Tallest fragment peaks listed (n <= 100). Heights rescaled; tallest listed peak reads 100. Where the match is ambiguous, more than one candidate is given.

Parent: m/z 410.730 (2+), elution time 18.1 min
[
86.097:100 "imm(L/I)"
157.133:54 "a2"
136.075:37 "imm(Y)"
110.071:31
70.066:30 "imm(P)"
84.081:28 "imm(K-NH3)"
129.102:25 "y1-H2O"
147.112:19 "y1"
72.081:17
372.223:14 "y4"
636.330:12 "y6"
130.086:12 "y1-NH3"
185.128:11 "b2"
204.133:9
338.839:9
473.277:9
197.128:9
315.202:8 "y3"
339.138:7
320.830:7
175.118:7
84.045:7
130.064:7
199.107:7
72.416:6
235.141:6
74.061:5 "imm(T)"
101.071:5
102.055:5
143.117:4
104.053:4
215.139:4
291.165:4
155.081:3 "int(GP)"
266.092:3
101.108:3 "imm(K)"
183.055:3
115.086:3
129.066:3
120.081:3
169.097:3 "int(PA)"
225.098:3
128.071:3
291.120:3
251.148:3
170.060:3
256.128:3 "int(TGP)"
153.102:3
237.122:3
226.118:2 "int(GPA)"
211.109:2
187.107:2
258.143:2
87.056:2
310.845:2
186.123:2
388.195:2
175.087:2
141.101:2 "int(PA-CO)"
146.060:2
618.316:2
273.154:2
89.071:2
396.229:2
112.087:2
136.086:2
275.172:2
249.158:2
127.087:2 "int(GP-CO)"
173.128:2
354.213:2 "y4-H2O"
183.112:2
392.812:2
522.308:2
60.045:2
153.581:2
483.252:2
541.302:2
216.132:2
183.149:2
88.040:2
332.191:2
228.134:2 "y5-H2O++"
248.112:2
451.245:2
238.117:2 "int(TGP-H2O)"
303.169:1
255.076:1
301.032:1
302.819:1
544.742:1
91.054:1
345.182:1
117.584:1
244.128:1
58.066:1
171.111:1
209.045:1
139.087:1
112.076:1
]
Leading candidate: ALYTGPAK
Probability correct: 98%
Next best: none
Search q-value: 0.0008 | Protein: Citrate synthase (prpC, A0A0K2G6L4) | Protein positions: 375-382 | Organism: Nitrospira moscoviensis

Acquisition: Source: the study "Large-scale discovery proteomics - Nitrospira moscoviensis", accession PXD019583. organism=Nitrospira moscoviensis. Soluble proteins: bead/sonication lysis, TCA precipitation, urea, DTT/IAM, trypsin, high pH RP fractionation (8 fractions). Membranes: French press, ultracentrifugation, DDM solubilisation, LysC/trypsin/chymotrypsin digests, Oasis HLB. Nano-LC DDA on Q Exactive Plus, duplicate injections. Digestion of the proteins employed trypsin.